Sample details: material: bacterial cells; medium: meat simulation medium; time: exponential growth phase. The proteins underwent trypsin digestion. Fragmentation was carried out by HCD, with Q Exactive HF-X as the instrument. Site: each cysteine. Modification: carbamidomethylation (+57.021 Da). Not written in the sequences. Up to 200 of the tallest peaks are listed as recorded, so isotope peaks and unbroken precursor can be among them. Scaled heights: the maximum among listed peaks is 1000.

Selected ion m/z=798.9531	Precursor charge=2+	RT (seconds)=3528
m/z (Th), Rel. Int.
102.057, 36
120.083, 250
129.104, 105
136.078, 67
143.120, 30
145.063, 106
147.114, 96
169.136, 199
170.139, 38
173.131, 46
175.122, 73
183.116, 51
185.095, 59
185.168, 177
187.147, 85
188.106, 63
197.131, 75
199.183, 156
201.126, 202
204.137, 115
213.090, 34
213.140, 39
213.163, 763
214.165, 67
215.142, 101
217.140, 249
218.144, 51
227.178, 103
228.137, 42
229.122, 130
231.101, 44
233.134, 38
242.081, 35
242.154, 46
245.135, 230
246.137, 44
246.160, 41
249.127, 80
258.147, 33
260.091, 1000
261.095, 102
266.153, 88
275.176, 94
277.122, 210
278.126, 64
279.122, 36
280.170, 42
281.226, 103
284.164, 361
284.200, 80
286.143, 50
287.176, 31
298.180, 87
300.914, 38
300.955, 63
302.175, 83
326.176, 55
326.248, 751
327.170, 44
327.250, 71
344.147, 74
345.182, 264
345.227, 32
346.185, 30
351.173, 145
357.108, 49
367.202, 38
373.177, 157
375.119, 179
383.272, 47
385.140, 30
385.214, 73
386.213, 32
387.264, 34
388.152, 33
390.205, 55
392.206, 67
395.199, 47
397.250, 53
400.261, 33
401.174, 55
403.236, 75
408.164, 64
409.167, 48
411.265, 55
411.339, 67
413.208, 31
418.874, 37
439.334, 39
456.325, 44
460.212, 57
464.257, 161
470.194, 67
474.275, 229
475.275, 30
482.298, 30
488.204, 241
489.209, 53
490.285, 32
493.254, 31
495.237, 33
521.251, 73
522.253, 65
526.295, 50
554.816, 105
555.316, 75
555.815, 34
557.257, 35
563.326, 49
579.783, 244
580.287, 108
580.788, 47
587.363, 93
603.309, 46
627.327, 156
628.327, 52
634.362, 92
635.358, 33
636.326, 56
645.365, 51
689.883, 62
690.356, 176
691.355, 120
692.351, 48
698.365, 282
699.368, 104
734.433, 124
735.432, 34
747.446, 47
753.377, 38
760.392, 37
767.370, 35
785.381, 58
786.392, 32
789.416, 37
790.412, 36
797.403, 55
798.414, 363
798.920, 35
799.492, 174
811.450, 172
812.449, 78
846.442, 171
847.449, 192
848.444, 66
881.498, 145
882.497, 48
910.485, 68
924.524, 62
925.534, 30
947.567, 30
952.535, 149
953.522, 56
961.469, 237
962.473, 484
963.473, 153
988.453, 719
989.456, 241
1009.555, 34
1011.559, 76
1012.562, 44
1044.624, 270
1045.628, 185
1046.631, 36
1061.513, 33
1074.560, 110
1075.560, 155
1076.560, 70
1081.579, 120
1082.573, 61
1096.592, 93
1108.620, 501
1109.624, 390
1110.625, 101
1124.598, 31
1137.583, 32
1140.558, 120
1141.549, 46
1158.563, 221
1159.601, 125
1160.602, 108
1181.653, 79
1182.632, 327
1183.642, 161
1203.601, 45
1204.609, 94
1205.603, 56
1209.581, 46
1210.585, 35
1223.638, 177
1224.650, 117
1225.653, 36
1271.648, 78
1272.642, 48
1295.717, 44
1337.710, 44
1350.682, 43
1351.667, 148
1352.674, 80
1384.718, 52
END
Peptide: LSTITEAFFIAQAGK (good, 90%)
Modifications: none
Calculated mass: 1595.8559 Da
Error: +22.4 ppm
Measured neutral mass: 1595.892 Da
Annotated peaks:
102.057 imm. E
120.083 imm. F
129.104 y1-H2O
147.114 y1
173.131 a2
183.116 b2-H2O
201.126 b2
204.137 y2
258.147 y3-NH3
275.176 y3
284.164 b3-H2O
302.175 b3
386.213 y4-NH3
397.250 b4-H2O
403.236 y4
474.275 y5
475.275 y5 M+1
587.363 y6
645.365 b6
689.883 y13-H2O^2
734.433 y7
735.432 y7 M+1
881.498 y8
882.497 y8 M+1
952.535 y9
1081.579 y10
1182.632 y11
1183.642 y11 M+1
1295.717 y12
Looks chimeric with: IMFEIDGVSEEVAR (2+), giving y1 175.122, b2 245.135, y2 246.160, y3 345.227, b3 392.206, b4 521.251, y6 690.356, y7 789.416, y8 846.442, y9 961.469, y10 1074.560, y11 1203.601